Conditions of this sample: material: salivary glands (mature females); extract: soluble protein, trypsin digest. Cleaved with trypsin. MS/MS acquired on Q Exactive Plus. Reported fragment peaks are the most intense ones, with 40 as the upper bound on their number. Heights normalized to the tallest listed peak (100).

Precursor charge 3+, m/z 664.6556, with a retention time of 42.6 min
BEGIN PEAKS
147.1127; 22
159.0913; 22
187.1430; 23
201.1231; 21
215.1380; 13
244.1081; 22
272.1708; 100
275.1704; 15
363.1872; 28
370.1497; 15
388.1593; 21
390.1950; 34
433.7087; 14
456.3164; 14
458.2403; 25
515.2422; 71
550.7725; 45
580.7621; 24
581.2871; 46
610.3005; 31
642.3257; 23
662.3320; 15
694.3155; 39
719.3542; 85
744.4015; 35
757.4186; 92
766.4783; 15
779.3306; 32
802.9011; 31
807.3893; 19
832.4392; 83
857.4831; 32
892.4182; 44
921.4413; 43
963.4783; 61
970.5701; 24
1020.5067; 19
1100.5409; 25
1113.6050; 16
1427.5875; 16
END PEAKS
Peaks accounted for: 147.1127 = y1, 363.1872 = y3, 662.3320 = y6, 719.3542 = y7, 832.4392 = y8, 963.4783 = y9, 1100.5409 = y10, 550.7725 = y10(2+), 802.9011 = y14(2+), 581.2871 = y15(3+), 610.3005 = y16(3+), 388.1593 = b3, 779.3306 = b6, 892.4182 = b7, 515.2422 = b8(2+), 580.7621 = b9(2+), 370.1497 = b3-18
Call: YSHYDLIHMIGGIESEK
Match confidence: 0.99
Modifications: none
Calculated monoisotopic mass: 1990.9459 Da
Precursor error: -0.4 ppm
Intensity explained: 50%
Bond coverage: 11 of 16
Neutral mass: 1990.945 Da